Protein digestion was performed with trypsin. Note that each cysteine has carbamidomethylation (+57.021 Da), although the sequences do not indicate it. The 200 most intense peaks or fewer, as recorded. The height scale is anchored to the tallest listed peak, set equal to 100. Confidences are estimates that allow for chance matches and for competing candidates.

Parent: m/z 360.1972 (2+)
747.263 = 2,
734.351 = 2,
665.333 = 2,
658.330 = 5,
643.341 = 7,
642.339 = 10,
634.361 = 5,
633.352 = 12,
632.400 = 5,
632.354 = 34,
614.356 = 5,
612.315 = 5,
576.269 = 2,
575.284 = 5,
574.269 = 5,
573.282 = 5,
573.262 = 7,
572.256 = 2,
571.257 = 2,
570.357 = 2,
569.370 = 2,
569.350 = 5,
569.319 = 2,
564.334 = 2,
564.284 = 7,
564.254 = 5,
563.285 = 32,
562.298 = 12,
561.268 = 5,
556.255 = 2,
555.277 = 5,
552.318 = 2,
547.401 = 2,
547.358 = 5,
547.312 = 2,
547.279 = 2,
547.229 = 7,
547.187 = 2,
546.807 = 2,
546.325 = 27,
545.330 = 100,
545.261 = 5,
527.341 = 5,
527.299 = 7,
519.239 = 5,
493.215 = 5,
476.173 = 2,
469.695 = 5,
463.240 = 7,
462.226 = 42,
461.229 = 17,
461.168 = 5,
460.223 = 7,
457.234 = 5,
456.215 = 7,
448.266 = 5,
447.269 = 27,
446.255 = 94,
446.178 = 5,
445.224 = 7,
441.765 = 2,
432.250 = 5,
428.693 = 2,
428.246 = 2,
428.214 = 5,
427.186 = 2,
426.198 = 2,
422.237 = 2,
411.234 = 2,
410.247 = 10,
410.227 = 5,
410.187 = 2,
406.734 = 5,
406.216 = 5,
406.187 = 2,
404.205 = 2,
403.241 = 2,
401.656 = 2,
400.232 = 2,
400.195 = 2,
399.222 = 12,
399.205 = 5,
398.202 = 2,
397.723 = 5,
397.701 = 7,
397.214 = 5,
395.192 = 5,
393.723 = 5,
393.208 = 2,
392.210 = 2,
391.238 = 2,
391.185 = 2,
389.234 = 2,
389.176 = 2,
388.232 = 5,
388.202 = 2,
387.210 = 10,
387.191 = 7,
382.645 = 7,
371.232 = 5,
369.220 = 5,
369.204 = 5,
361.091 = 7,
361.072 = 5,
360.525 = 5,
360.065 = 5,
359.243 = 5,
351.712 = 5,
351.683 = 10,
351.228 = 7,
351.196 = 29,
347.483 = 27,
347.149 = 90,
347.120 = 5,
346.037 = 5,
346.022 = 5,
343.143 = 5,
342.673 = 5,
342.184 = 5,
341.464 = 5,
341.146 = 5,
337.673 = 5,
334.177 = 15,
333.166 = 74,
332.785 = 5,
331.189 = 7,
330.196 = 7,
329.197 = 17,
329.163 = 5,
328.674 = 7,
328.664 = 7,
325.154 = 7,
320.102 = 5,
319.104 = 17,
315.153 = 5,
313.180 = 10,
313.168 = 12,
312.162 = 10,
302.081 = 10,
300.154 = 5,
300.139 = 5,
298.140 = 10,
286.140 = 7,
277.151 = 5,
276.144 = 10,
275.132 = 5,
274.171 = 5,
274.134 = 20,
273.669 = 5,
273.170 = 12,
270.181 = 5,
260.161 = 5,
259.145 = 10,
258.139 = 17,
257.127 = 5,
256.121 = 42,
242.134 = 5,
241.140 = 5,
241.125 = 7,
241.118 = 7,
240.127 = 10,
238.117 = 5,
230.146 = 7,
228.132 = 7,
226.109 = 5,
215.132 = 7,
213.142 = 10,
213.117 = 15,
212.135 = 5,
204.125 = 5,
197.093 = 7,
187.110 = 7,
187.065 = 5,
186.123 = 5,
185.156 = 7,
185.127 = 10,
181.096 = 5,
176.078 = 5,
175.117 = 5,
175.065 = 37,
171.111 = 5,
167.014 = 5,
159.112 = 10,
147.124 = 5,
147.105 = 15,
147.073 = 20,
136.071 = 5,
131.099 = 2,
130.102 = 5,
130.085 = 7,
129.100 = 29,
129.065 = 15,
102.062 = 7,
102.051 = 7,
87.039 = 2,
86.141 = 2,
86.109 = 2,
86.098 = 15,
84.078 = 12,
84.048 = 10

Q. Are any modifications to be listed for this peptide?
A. No modifications to list.

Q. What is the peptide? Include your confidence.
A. SSVLGEK
Chance of being right: 95%

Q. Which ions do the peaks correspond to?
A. K-NH3 immonium at 84.08, L/I immonium at 86.10, E immonium at 102.05, y1-H2O at 129.10, y1-NH3 at 130.09, y1-H2O+i at 130.10, a2 at 147.07, y1 at 147.11, b2 at 175.07, b3-H2O at 256.12, b3-H2O+i at 257.13, y2-H2O at 258.14, int. VLG at 270.18, y5(2+) at 273.17, y5(2+)+i at 273.67, b3 at 274.13, b3+i at 275.13, y2 at 276.14, int. LGE at 300.15, y3-H2O at 315.15, y3 at 333.17, precursor-H2O(2+) at 351.20, precursor-NH3(2+) at 351.68, b4-H2O at 369.20, b4 at 387.21, int. VLGE at 399.22, int. VLGE+i at 400.23, y4-H2O at 428.25, y4 at 446.26, y5-H2O at 527.30, y5 at 545.33, y5+i at 546.33, b6-H2O at 555.28, b6 at 573.28, y6-H2O at 614.36, y6 at 632.35, y6+i at 633.35, y6+2i at 634.36